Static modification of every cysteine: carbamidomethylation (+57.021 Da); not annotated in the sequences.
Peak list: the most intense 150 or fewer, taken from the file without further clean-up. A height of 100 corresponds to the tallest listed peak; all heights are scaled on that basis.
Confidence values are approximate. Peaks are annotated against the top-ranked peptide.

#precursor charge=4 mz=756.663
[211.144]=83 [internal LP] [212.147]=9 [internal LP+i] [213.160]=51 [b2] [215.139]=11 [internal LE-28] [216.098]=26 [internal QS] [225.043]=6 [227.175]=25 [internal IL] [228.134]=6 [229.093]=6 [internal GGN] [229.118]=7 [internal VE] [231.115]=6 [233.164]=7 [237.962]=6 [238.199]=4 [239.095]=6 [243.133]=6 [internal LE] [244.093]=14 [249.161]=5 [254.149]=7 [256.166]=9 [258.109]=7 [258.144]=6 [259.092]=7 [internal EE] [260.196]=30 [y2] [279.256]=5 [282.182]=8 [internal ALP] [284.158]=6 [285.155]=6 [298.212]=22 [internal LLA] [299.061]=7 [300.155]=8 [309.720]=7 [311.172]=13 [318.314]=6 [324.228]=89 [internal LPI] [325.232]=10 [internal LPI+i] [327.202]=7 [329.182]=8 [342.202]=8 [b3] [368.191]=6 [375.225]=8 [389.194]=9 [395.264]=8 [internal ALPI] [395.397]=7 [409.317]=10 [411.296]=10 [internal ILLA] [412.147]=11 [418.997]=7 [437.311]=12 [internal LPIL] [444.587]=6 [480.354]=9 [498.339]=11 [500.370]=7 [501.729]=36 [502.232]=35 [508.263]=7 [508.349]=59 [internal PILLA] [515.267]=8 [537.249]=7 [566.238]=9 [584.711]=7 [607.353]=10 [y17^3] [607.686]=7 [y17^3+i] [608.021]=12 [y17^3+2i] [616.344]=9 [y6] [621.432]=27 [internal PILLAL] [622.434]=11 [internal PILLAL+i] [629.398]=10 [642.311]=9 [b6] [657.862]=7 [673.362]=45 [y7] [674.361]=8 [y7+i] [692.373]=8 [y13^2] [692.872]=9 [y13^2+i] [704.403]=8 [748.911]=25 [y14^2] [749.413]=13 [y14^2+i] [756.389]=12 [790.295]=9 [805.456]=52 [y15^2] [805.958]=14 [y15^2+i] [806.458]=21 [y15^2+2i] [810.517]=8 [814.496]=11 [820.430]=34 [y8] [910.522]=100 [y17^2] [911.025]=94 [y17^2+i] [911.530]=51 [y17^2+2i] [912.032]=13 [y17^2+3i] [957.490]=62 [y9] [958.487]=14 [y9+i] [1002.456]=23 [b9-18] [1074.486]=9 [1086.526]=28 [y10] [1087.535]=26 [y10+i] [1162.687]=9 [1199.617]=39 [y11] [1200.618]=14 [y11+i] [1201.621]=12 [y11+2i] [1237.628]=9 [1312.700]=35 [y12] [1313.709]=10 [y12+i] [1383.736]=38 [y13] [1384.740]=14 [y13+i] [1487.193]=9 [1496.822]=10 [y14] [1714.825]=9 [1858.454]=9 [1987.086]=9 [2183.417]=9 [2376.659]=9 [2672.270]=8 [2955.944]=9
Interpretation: LVEEGNYQSALPILLALLEHFGGNGQIK (prob. 0.99)
Chemical formula: C138H219N35O41
Calculated monoisotopic mass: 3022.6128 Da
Cleavages seen: 15 of 27
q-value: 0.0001
From protein: Thioredoxin (VSAL_I0804, B6EHI9)
Position in protein: 124-151
Neutral mass: 3022.623 Da
Residues the ladder does not order: L1-V2, E4-N6, Y7-L11, P12-I13, G23-Q26, I27-K28

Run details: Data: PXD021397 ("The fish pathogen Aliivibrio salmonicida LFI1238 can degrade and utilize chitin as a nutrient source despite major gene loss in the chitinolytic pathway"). The sample was taken from Aliivibrio salmonicida LFI1238. The sample: strain: LFI1238; medium: minimal medium with 1% beta-chitin as sole carbon source; time: mid-exponential phase. Peptides were generated by digestion with trypsin. Recorded with HCD fragmentation (instrument: Q Exactive).